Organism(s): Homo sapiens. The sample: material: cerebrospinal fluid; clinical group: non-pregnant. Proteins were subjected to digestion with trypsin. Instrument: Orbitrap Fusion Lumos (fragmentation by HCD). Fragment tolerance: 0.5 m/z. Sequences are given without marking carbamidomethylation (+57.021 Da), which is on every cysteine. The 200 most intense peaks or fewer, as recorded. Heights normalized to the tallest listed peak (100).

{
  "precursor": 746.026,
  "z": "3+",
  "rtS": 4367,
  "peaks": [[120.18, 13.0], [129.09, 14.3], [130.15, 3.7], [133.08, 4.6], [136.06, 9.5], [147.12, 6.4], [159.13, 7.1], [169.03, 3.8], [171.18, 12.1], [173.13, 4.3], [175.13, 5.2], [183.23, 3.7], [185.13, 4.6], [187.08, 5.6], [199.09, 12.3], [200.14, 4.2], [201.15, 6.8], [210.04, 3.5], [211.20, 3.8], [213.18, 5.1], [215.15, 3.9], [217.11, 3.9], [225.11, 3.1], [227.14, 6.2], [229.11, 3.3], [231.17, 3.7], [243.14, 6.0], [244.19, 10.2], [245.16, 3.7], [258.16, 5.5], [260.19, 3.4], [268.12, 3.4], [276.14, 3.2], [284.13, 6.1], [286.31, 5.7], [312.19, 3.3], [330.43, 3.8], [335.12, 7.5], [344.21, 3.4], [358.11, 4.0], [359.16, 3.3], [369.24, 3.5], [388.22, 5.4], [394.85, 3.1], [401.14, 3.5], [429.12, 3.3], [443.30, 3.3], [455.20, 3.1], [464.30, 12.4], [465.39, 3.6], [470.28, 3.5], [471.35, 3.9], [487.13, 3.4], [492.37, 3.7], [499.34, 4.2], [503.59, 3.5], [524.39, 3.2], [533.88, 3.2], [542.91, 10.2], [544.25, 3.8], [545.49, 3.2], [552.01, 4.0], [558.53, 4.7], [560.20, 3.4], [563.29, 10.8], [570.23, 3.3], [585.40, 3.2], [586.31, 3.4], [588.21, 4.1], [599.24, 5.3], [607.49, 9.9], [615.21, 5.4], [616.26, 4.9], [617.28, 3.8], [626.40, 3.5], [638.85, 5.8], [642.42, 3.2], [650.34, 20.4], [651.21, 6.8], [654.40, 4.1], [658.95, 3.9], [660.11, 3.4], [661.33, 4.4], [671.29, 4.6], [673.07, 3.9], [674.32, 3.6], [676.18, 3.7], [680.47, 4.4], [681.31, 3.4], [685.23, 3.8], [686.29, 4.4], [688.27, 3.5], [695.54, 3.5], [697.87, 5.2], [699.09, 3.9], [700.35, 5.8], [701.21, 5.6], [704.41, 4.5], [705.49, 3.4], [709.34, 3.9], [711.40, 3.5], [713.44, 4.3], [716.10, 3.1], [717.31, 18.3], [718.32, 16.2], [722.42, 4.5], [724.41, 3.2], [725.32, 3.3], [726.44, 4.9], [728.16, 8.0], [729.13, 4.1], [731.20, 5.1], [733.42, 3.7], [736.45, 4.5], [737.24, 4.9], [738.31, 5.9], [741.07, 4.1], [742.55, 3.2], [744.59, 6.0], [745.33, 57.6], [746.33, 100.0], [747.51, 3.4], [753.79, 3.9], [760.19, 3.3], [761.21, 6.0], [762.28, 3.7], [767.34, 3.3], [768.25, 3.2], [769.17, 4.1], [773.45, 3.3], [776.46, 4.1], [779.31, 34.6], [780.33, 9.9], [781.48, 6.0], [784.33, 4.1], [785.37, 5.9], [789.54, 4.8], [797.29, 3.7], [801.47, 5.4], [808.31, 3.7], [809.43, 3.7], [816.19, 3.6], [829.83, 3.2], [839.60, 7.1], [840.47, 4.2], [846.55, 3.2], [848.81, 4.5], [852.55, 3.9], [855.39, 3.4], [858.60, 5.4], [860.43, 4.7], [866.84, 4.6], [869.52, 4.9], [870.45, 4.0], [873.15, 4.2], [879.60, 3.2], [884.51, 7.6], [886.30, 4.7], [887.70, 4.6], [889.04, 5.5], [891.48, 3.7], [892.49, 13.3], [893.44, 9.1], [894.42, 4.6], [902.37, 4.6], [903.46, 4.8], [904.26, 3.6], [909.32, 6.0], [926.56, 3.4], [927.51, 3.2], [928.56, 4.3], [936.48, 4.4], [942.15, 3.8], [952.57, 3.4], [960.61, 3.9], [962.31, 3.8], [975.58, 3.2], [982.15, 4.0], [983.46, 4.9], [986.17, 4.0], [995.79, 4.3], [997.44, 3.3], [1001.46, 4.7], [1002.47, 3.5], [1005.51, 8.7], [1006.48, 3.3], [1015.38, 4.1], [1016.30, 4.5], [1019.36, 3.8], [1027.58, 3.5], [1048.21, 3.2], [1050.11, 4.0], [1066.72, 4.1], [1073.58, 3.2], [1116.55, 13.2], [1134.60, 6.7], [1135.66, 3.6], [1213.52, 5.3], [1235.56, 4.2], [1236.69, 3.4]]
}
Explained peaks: 175.13 y1; 335.12 y2; 464.30 y3; 563.29 y4; 650.34 y5; 779.31 y6; 892.49 y7; 1005.51 y8; 1134.60 y9; 1235.56 y10; 926.56 y16^2; 199.09 b2; 801.47 b8; 902.37 b9; 1001.46 b10; 1116.55 y9-H2O; 171.18 a2; 465.39 y3 isotope; 651.21 y5 isotope; 780.33 y6 isotope; 893.44 y7 isotope; 1002.47 b10 isotope; 1006.48 y8 isotope; 1135.66 y9 isotope; 1236.69 y10 isotope
Top candidate: VVSVEDDGTVTELLESVECR - 0.99
Intensity explained: 19%
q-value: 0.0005
From protein: Transmembrane protein 132D (TMEM132D, Q14C87)
Location: 454-473
Taxon: Homo sapiens
Neutral mass: 2235.056 Da
Stretches of unproven order: S3-V4, E5-G8